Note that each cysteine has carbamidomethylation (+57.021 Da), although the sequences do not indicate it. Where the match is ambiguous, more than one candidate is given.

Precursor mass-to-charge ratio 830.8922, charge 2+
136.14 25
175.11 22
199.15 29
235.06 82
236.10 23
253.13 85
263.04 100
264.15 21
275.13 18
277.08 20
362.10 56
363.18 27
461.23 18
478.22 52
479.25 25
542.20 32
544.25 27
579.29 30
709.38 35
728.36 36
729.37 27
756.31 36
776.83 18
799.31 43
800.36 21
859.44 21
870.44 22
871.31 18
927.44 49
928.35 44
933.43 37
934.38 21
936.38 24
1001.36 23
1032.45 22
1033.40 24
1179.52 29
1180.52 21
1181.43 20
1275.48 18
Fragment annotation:
ion	m/z
y2	253.13
y4	478.22
y5	579.29
b2	263.04
b3	362.10
b4	461.23
b5-H2O	544.25
a2	235.06
Suggested sequence: DFVVTVCNFTPQPH
Probability: 90%
Modified residues: only the fixed ones
Formula: C75H109N19O22S
Calculated mass: 1659.7715 Da
Precursor mass error: -1.0 ppm
Matched intensity: 35%
Bonds covered: 6 of 13
Order not shown by the fragments: D1-F2, T5-F9, P11-Q12, P13-H14

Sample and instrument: The sample comes from Trichodesmium erythraeum IMS101. Experimental condition: strain: IMS101. The peptides result from digestion with trypsin. The spectra were recorded on Orbitrap Fusion. Fragments were measured at unit resolution, so match them within 0.5 m/z.